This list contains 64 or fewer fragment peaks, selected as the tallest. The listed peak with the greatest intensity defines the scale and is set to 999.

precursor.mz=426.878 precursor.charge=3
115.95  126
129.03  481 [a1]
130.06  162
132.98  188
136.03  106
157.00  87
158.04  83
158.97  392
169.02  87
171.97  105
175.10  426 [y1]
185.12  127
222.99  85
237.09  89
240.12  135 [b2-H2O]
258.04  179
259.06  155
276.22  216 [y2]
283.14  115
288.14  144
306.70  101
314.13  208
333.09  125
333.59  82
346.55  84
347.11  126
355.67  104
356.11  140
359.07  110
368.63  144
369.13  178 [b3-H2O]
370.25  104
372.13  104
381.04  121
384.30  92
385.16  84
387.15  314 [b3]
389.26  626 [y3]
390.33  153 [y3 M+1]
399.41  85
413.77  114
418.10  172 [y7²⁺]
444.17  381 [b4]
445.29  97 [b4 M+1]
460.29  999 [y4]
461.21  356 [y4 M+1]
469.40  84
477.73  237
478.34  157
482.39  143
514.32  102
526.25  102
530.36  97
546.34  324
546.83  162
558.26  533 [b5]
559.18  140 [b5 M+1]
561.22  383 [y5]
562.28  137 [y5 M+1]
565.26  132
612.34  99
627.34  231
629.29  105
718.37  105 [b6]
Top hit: RTEGNC[Carbamidomethyl]TALTR
Assignment confidence: firm
Modifications: carbamidomethylation on C6; Formula: C49H87N19O19S; Monoisotopic mass: 1277.6146 Da; Matched intensity: 49%; Bond coverage: 8 of 10; From protein: Cornulin (CRNN, Q9UBG3); Neutral mass: 1277.612 Da; Cleavage: one end was not made by the enzyme; Residues the ladder does not order: R1-E3

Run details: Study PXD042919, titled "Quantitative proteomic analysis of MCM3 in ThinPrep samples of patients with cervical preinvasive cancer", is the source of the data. Sample: Homo sapiens. Proteolysis was carried out with trypsin. MS2 resolution: low (0.5 m/z tolerance).